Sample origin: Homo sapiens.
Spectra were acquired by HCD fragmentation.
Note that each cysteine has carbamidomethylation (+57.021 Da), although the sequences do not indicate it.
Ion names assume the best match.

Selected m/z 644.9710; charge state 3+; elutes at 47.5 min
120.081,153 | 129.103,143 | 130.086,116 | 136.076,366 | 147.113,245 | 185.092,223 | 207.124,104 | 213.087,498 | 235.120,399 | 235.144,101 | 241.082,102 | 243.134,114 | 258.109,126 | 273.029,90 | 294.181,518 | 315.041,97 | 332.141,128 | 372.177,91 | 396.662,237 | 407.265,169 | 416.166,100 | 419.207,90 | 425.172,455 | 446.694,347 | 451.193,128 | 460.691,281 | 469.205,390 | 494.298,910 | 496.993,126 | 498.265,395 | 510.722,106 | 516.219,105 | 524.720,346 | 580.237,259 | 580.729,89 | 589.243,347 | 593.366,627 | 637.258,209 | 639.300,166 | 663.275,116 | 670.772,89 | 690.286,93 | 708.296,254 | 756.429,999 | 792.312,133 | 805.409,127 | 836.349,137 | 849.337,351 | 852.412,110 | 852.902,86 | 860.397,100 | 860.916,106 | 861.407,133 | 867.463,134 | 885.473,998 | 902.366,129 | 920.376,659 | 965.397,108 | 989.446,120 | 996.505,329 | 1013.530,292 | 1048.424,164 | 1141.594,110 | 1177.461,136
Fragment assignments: 147.11 y1, 294.18 y2, 407.27 y3, 494.30 y4, 593.37 y5, 756.43 y6, 885.47 y7, 1013.53 y8, 1141.59 y10, 860.92 y15 2+, 213.09 b2, 663.28 b6, 332.14 b6 2+, 792.31 b7, 396.66 b7 2+, 849.34 b8, 425.17 b8 2+, 920.38 b9, 460.69 b9 2+, 1048.42 b10, 524.72 b10 2+, 589.24 b11 2+, 670.77 b12 2+, 129.10 y1-H2O, 130.09 y1-NH3, 867.46 y7-H2O, 996.51 y8-NH3, 498.27 y8-H2O 2+, 516.22 b5-H2O, 416.17 b8-H2O 2+, 902.37 b9-H2O, 580.24 b11-H2O 2+, 580.73 b11-NH3 2+, 185.09 a2, 639.30 precursor-NH3 3+, 207.12 int. PH-CO, 235.12 int. PH, 258.11 int. QE, 451.19 int. PHSE, 637.26 int. PHSEEG, 120.08 imm. F, 136.08 imm. Y
Likeliest peptide: PDPHSEEGAQEYVSLFK (secure)
PTMs: none | Elemental formula: C86H125N21O30 | Theoretical neutral mass: 1931.8901 Da | Matched intensity: 80% | Neutral mass: 1931.891 Da | Residues whose order the peaks leave open: P1-D2, P3-E6